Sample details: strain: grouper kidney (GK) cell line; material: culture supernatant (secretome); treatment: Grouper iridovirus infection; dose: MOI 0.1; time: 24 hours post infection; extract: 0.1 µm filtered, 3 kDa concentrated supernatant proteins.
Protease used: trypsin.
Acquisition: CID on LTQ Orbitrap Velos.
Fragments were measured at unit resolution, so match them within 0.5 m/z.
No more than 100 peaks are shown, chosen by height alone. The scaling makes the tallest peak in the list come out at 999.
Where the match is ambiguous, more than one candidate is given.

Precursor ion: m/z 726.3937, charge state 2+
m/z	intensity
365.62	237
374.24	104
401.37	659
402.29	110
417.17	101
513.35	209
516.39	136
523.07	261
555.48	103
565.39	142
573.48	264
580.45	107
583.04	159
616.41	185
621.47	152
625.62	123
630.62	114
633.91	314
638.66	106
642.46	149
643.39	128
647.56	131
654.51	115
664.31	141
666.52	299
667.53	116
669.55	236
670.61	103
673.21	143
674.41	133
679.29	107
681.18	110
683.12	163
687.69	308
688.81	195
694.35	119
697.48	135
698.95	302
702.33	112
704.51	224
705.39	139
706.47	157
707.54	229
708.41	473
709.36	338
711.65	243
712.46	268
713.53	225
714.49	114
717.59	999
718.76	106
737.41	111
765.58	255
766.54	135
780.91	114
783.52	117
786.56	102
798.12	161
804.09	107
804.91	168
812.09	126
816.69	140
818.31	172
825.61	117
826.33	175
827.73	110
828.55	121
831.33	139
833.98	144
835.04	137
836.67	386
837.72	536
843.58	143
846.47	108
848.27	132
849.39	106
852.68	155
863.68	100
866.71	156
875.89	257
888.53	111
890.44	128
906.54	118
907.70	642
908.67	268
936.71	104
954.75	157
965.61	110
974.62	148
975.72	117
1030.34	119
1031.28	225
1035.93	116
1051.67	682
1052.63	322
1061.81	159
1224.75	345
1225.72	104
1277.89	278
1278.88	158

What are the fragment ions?
y6 at 666.52; y7 +V at 765.58; y8 +A at 836.67; y9 +A at 907.70; b6 at 616.41; b8 +AV at 786.56; b10 +TS at 974.62; p-H2O++ at 717.59; y6 isotope at 667.53; y7 isotope at 766.54; y9 isotope at 908.67; b10 isotope at 975.72

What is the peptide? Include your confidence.
SAEEKAAVTSLFAK
Posterior probability: 99%
Not ruled out: none

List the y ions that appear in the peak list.
y6, y7, y8 and y9.

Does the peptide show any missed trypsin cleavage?
1 missed, following K5.

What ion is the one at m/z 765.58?
m/z 765.58 corresponds to y7, i.e. the last 7 residues (VTSLFAK), charge 1+.